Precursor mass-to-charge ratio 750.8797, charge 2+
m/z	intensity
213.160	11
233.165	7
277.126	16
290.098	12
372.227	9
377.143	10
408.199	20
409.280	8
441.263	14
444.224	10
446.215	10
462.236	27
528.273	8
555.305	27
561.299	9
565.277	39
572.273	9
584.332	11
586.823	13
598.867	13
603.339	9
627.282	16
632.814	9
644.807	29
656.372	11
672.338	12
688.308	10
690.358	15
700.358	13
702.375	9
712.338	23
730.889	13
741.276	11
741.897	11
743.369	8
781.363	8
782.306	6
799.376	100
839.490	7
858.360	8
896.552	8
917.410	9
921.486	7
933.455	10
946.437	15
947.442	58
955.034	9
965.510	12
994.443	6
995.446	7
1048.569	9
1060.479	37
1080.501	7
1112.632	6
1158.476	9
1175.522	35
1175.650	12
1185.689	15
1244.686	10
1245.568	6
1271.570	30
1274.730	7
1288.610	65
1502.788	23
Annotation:
y4: 565.28
y5 +F: 712.34
y6 +S: 799.38
y7 +F: 946.44
y8 +N: 1060.48
y9 +D: 1175.52
y10 +L: 1288.61
y10 2+: 644.81
b2 +VI: 213.16
b4 +LD: 441.26
b5 +N: 555.31
b6 +F: 702.38
y6-H2O: 781.36
y9-NH3: 1158.48
y10-NH3: 1271.57
int. DNF: 377.14
Assignment: VILDNFSFDFQR [0.99]
Formula: C70H101N17O20
Precursor mass error: +2.6 ppm
Matched intensity: 45%

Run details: The origin of the sample is Flavobacterium johnsoniae. Digested with trypsin. Spectra from timsTOF Pro.